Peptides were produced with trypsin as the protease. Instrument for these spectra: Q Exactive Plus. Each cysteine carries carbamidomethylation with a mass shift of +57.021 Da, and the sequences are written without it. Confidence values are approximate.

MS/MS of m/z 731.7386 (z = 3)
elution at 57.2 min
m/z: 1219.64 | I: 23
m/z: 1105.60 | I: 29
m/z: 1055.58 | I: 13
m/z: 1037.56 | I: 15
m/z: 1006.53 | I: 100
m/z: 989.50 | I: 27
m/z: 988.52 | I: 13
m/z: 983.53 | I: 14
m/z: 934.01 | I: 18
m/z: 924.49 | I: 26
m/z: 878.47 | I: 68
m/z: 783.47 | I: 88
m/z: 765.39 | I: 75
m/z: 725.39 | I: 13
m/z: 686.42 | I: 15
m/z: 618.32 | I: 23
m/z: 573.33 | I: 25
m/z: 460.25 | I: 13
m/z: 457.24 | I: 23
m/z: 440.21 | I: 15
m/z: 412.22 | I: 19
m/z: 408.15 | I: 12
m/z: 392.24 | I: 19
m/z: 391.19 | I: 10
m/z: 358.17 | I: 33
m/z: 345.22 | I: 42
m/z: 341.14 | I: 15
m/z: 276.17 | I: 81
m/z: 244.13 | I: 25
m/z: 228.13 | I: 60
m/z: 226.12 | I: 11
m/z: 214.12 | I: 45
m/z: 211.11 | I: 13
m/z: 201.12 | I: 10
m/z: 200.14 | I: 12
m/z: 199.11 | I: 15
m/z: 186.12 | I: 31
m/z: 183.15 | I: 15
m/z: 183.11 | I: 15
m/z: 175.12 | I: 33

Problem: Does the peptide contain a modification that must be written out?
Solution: No.

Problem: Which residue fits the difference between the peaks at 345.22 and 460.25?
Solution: A gap of 115.03 fits aspartate (D), residue mass 115.03.

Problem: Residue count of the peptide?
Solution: 21 residues.

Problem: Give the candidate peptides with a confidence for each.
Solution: {"LNVAARPSDLTGNTPLLDLGR": "almost certain, 99%"}

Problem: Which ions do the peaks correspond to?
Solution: y1 = 175.12, a2 = 200.14, b2-17 = 211.11, b2 = 228.13, y3 = 345.22, y7^2 = 392.24, y4 = 460.25, y5 = 573.33, y6 = 686.42, y7 = 783.47, b9 = 924.49, y18^2 = 934.01, y19^2 = 983.53, b10 = 1037.56, y10 = 1055.58

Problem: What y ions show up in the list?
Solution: y1, y3, y4, y5, y6, y7, y10, y18 and y19.